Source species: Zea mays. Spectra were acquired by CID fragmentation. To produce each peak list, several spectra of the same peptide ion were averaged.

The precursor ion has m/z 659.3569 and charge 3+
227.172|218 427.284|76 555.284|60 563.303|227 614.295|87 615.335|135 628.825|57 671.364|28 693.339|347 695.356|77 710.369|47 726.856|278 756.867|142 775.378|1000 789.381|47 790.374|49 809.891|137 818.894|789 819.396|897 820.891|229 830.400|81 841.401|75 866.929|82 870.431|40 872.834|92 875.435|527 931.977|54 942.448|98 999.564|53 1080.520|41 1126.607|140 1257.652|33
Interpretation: LLISPPIYHTLDFTSMK
Match confidence: 90%
Modified residues: none
Formula: C93H146N20O25S
Theoretical neutral mass: 1975.0489 Da
Bond coverage: 7 of 16
Order not fixed by the main ion series: P6-H9, L11-K17
Annotation: b2 at 227.172, b4 at 427.284, y12++ at 726.856, y13++ at 775.378, y14-H2O++ at 809.891, y14++ at 818.894, y14++ 13C at 819.396, y7 at 841.401, y15-NH3++ at 866.929, y15++ at 875.435, y16++ at 931.977, y8 at 942.448